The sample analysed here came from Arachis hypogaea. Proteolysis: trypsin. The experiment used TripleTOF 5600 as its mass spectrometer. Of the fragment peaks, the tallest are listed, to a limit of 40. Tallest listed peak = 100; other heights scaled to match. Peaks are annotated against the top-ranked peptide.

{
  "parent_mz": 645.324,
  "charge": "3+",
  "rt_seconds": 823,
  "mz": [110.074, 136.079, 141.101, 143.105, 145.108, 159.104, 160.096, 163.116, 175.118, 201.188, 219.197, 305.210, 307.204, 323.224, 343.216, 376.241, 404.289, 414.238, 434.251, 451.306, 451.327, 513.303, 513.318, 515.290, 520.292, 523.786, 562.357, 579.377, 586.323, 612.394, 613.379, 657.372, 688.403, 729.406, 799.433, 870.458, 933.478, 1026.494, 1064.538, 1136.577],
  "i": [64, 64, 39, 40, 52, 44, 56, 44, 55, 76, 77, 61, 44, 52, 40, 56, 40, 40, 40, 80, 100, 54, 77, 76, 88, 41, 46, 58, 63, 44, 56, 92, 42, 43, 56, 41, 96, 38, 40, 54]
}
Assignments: [(175.118, "y1"), (305.210, "intact tag"), (414.238, "y4"), (515.290, "y5"), (520.292, "b2"), (586.323, "y6"), (657.372, "y7"), (688.403, "b4"), (799.433, "y9"), (870.458, "y10"), (933.478, "b7"), (1064.538, "b8")]
Likeliest peptide: [+304.2054]-SQPASSAMAAAAATAPAR
Assignment confidence: 99%
Mods: an iTRAQ 8-plex tag on the N-terminus | Calculated monoisotopic mass: 1932.9994 Da | Bond coverage: 10 of 17 | Organism: Arachis hypogaea | Measured neutral mass: 1932.950 Da